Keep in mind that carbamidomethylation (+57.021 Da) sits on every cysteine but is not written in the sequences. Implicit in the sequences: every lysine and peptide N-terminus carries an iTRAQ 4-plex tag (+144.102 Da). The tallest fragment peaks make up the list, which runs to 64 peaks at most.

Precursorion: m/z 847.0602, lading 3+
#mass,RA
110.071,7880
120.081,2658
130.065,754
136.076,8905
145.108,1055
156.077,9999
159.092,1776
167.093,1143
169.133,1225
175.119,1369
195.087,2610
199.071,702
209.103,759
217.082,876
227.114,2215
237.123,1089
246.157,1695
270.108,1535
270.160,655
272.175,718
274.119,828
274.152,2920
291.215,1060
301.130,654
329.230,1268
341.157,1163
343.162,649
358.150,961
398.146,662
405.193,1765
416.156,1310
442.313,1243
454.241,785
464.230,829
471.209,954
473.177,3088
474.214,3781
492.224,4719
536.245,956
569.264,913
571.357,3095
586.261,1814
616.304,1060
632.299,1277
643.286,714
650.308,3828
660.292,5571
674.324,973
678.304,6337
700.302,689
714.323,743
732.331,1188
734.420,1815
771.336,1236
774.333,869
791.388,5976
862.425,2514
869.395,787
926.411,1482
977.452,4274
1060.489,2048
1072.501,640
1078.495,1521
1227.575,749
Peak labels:
* 156.077 = y1
* 227.114 = y2
* 341.157 = y3
* 454.241 = y4
* 569.264 = y5
* 732.331 = y6
* 869.395 = y7
* 926.411 = y8
* 1227.575 = y11
* 274.152 = b1
* 405.193 = b2
* 492.224 = b3
* 678.304 = b4
* 791.388 = b5
* 862.425 = b6
* 977.452 = b7
* 1078.495 = b8
* 209.103 = y2-H2O
* 714.323 = y6-H2O
* 474.214 = b3-H2O
* 660.292 = b4-H2O
* 1060.489 = b8-H2O
* 246.157 = a1
* 464.230 = a3
* 650.308 = a4
* 167.093 = internal GH-CO
* 195.087 = internal GH
* 199.071 = internal DT-H2O
* 217.082 = internal DT
* 274.119 = internal SW
* 301.130 = internal HY
* 343.162 = internal DIN
* 358.150 = internal GHY
* 416.156 = internal HYD
* 473.177 = internal GHYD
* 110.071 = Imm-H
* 136.076 = Imm-Y
* 159.092 = Imm-W
* 145.108 = tag ion
Peptide call: EMSWIADTYASTIGHYDINAH
P(correct): 99%
Modifications: only the fixed ones; Elemental formula: C110[13C]3H163N28[15N]O36S; Precursor mass error: -0.8 ppm; Intensity explained: 77%; Bonds covered: 17 of 20; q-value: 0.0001; Taxon: Mus musculus; Cleavage: one end was not made by the enzyme

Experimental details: Sample origin: Mus musculus. Sample conditions: material: sperm; itraq mix: Cmtm4 knockout and wild type. The digesting enzyme was trypsin. Spectra were acquired on Q Exactive.